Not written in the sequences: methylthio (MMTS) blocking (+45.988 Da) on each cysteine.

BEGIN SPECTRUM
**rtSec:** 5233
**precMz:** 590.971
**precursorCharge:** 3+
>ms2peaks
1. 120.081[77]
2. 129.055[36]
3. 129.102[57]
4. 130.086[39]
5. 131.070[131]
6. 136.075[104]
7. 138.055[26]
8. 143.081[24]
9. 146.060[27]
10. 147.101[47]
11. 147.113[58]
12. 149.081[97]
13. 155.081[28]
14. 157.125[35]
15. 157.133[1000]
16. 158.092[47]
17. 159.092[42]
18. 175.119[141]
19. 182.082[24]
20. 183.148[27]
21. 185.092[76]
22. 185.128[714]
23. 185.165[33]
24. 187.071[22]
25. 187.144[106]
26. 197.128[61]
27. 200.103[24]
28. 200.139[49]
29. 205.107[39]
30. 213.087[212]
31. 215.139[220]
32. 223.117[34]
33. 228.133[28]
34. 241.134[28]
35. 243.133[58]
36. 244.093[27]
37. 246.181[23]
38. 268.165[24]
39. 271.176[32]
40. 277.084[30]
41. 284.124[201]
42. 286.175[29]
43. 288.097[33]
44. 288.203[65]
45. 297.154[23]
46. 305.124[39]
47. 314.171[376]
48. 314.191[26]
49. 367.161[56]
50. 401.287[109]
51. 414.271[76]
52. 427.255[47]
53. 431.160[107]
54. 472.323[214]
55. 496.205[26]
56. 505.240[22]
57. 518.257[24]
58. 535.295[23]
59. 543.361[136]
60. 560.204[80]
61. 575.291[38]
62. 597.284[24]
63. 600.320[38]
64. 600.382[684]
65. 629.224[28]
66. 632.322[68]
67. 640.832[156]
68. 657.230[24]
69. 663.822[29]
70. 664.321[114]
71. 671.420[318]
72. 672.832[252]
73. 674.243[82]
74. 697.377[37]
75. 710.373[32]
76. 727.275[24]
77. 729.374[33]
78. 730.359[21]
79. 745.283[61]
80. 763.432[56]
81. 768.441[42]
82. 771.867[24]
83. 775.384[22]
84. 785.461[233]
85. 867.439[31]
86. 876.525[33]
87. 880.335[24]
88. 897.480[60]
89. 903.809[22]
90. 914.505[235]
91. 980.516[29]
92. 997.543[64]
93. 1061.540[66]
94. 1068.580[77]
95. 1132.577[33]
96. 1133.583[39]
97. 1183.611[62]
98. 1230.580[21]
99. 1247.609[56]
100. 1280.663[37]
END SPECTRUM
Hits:
1. AIELPDAM[+15.9949]ENAGAALIR 0.99
PTMs: oxidation on M8
Calculated monoisotopic mass: 1769.8982 Da
Bonds covered: 15 of 16
Observed mass: 1769.891 Da
Peaks accounted for: 143.081: internal-AA | 157.133: a2+ | 158.092: y1-NH3+ | 175.119: y1+ | 185.092: internal-PD-CO | 185.128: b2+ | 187.071: internal-DA | 200.103: internal-AGA | 213.087: internal-PD | 215.139: internal-IE-CO | 243.133: internal-IE | 244.093: internal-EN | 271.176: y2-NH3+ | 277.084: internal-M[+15.9949]E | 284.124: internal-PDA | 286.175: a3+ | 288.203: y2+ | 314.171: b3+ | 401.287: y3+ | 427.255: b4+ | 431.160: internal-PDAM[+15.9949] | 472.323: y4+ | 543.361: y5+ | 560.204: internal-PDAM[+15.9949]E | 600.382: y6+ | 640.832: y13-CH4SO++ | 663.822: y13-H2O++ | 664.321: y13-NH3++ | 671.420: y7+ | 672.832: y13++ | 674.243: internal-PDAM[+15.9949]EN | 697.377: y14-CH4SO++ | 710.373: b7+ | 729.374: y14++ | 768.441: y8-NH3+ | 785.461: y8+ | 897.480: y9-NH3+ | 914.505: y9+ | 997.543: y10-CH4SO+ | 1061.540: y10+ | 1068.580: y11-CH4SO+ | 1132.577: y11+ | 1133.583: y11+ iso1 | 1183.611: y12-CH4SO+ | 1230.580: y12-NH3+ | 1247.609: y12+ | 1280.663: y13-CH4SO+

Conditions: The sample comes from Marchantia polymorpha. Cleaved with trypsin. Note that the data were acquired on Orbitrap Exploris 480 with HCD fragmentation.